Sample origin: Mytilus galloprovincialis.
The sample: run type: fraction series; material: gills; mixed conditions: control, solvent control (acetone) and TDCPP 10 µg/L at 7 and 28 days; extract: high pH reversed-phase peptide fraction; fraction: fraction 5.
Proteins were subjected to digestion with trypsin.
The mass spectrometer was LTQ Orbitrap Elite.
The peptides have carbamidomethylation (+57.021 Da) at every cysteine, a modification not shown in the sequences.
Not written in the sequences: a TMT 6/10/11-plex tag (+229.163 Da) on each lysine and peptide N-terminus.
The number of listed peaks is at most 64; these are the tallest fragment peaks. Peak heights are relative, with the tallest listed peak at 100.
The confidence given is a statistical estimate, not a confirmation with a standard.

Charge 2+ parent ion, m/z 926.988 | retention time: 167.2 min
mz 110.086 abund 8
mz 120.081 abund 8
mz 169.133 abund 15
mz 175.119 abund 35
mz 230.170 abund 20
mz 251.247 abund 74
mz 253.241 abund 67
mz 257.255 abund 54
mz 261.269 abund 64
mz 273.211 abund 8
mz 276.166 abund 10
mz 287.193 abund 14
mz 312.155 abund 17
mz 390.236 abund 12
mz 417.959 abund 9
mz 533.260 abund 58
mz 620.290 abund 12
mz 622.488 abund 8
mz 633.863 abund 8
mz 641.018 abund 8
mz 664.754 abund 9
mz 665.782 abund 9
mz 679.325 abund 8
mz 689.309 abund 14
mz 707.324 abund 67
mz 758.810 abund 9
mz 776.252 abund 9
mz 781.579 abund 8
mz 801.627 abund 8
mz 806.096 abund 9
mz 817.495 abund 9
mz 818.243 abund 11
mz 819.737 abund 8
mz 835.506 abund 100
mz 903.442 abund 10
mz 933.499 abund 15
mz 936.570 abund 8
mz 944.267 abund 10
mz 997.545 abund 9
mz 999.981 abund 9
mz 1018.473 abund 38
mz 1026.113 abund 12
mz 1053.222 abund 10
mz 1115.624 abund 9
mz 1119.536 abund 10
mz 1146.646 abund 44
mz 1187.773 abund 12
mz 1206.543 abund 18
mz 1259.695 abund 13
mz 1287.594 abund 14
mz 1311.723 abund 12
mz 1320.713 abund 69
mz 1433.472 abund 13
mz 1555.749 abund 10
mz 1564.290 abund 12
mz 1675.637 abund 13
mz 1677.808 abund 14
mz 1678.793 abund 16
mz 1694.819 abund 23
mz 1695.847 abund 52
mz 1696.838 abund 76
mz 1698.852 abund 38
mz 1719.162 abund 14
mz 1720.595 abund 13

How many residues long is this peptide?
It has 15 residues.

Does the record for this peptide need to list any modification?
No, nothing to report.

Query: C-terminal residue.
That is arginine (R).

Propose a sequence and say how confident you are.
GMDSSPVDTSVFILR (0.99)

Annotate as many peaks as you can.
imm(F) (120.081), y(1) (175.119), tag ion (230.170), b(1) (287.193), internal PVD (312.155), a(2) (390.236), b(3) (533.260), b(4) (620.290), a(5) (679.325), b(5)-H2O (689.309), b(5) (707.324), y(7)-H2O (817.495), y(7) (835.506), b(7) (903.442), y(8)-NH3 (933.499), b(8) (1018.473), b(9) (1119.536), y(10) (1146.646), b(10) (1206.543), b(11)-H2O (1287.594), y(12) (1320.713)

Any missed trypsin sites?
There are none.

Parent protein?
Sulfhydryl light chain (MGAL_10B030682, A0A8B6HRK0), residues 480 to 494.

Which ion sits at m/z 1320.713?
The peak at m/z 1320.713 is assigned to y(12), which represents the last 12 residues (SSPVDTSVFILR), charge 1+.